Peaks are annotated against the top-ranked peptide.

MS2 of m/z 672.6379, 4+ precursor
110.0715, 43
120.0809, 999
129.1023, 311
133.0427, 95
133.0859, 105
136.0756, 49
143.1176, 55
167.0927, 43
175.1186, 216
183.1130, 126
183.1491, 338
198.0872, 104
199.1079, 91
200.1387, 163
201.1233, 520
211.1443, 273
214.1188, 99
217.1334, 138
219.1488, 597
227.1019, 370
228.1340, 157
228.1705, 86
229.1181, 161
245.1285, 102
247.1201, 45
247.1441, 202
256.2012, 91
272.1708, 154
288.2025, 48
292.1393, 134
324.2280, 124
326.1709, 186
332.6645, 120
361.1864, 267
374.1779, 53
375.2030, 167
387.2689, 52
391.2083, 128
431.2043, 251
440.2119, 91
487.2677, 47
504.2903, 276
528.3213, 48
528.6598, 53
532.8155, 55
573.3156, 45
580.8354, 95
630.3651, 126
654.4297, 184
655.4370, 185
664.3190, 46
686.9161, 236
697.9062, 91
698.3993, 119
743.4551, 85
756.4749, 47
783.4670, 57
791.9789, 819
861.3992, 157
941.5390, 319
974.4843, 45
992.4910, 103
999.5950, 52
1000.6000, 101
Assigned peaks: 175.12 [y1] | 272.17 [y2] | 580.84 [y10++] | 630.37 [y11++] | 686.92 [y12++] | 743.46 [y13++] | 791.98 [y14++] | 528.32 [y14+++] | 292.14 [b2] | 391.21 [b3] | 504.29 [b4] | 664.32 [b5] | 332.66 [b5++] | 440.21 [b7++] | 992.49 [b8] | 783.47 [y14-NH3++] | 861.40 [b7-H2O] | 431.20 [b7-H2O++] | 974.48 [b8-H2O] | 167.09 [a1] | 324.23 [int. LLP] | 110.07 [imm H] | 133.04 [imm C(cam)] | 528.66 [y14+++ isotope]
Peptide candidates:
#1 [Carbamidomethyl]-HPVLC[Carbamidomethyl]QSLLPILVQHITGPVRPR (prob. 45%)
#2 H[Carbamidomethyl]PVLC[Carbamidomethyl]QSLLPILVQHITGPVRPR (prob. 25%)
Precursor neutral mass: 2686.522 Da

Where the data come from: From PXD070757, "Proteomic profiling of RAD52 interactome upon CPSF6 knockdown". The sample material stems from Homo sapiens. Experimental condition: strain: HEK293T; material: cells; genotype: control shRNA; treatment: RAD52-FLAG bait; extract: anti-FLAG immunoprecipitation. For digestion, trypsin was used. The fragmentation method was HCD, and the measurements were made on Q Exactive.